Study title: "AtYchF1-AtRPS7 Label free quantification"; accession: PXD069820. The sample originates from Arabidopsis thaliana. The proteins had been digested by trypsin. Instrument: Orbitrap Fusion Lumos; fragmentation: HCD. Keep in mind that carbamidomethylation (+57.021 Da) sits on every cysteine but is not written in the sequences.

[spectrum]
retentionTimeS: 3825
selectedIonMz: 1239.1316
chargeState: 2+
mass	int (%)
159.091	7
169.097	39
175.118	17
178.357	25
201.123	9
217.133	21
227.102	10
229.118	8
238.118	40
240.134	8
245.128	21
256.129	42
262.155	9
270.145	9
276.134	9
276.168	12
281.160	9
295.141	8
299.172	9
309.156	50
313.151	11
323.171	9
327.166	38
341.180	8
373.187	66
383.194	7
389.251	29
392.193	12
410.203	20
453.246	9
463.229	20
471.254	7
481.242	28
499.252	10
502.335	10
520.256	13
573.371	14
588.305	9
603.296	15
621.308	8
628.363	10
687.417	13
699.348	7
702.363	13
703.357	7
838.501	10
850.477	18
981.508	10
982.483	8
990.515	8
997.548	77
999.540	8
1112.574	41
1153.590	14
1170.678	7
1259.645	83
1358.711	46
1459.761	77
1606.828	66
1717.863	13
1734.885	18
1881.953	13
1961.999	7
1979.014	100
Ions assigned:
175.118	y1
276.168	y2
389.251	y3
502.335	y4
573.371	y5
687.417	y6
850.477	y7
997.548	y8
1112.574	y9
1259.645	y10
1358.711	y11
1459.761	y12
1606.828	y13
1734.885	y14
1881.953	y15
1979.014	y16
270.145	b3
341.180	b4
499.252	b6
1717.863	y14-NH3
323.171	b4-H2O
410.203	b5-H2O
481.242	b6-H2O
471.254	a6
169.097	int AP
201.123	int TV
217.133	int PF-CO
238.118	int PAS-H2O
240.134	int APA
245.128	int PF
256.129	int PAS
276.134	int FQ
299.172	int NAI
327.166	int APAS
373.187	int PFQ
520.256	int PFQF
621.308	int PFQFT
Possible peptides:
- TAPASAPFQFTVFDFYNAILTR 99%
Chemical formula: C118H169N27O32 | Calculated monoisotopic mass: 2476.2427 Da | Error: +2.4 ppm | Bonds covered: 18 of 21 | Measured neutral mass: 2476.249 Da | Order not fixed by the main ion series: T1-P3, S5-A6